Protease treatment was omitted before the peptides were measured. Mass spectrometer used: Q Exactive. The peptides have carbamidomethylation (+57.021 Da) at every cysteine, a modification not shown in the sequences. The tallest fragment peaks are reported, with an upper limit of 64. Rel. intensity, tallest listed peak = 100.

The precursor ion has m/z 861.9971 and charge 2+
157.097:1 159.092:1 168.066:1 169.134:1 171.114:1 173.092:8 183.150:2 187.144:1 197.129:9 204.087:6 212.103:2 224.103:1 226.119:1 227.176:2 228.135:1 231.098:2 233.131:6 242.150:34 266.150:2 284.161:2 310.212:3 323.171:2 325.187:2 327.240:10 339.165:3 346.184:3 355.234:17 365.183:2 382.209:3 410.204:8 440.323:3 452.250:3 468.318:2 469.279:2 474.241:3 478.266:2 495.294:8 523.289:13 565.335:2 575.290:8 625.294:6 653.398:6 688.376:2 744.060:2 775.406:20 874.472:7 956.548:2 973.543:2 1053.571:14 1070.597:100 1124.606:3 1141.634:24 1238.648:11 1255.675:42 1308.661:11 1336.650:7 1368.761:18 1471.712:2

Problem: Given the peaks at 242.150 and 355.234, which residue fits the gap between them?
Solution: They sit 113.084 apart, and that matches leucine or isoleucine (L/I) (residue mass 113.084).

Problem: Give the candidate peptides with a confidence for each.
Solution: GALLLNAPVVSITQGRN (very strong, 99%)

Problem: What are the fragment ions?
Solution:
1070.597	y10
1255.675	y12
242.150	b3
1141.634	y11
775.406	y7
1368.761	y13
355.234	b4
1053.571	y10-17
1238.648	y12-17
327.240	a4
197.129	internal PV
575.290	y5
874.472	y8
653.398	b7
440.323	a5
1124.606	y11-17
382.209	internal NAPV
346.184	y3
474.241	y4
973.543	y9
565.335	b6-17
227.176	internal LL
468.318	b5
478.266	y9-18(2+)
688.376	y6
169.134	internal PV-28
228.135	internal LN

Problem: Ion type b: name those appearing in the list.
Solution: b3, b4, b5 and b7.

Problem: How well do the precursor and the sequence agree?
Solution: Theory gives m/z 861.9967; the error is then +0.5 ppm.